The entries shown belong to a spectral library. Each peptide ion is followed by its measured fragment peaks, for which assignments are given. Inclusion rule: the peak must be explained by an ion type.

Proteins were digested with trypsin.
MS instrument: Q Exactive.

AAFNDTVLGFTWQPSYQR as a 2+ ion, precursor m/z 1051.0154
120.08	52% (imm F)
136.08	12% (imm Y)
158.09	3% (y1-NH3)
171.11	3% (int LG)
175.12	16% (y1)
230.08	5% (int ND)
262.12	7% (int FN)
286.15	3% (y2-NH3)
303.18	5% (y2)
313.11	11% (int NDT-H2O)
331.12	4% (int NDT)
377.15	14% (int FND)
416.19	3% (int TWQ)
448.18	4% (int AFND)
519.22	5% (b5)
632.32	3% (y5-H2O)
633.30	22% (y5-NH3)
650.33	81% (y5)
761.36	9% (y6-NH3)
778.38	12% (y6)
964.46	28% (y7)
1065.51	38% (y8)
1212.58	13% (y9)
1269.60	100% (y10)
1382.70	82% (y11)
1481.74	11% (y12)
Estimated confidence: near certain

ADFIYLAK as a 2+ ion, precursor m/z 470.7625
120.08	100% (imm F)
129.10	17% (y1-H2O)
130.09	11% (y1-NH3)
136.08	25% (imm Y)
147.11	21% (y1)
157.13	2% (int LA-CO)
159.08	20% (a2)
185.13	2% (int LA)
187.07	14% (b2)
200.14	6% (y2-H2O)
201.12	2% (y2-NH3)
218.15	38% (y2)
233.17	24% (int FI-CO)
235.11	11% (int DF-CO)
249.16	26% (int IY-CO)
261.16	19% (int FI)
263.10	10% (int DF)
277.16	31% (int IY)
331.23	14% (y3)
334.14	4% (b3)
348.19	6% (int YLA)
376.19	9% (int DFI)
390.24	5% (int IYL)
424.22	11% (int FIY)
494.30	28% (y4)
539.25	2% (int DFIY)
607.38	11% (y5)
754.45	5% (y6)
869.48	2% (y7)
Estimated confidence: near certain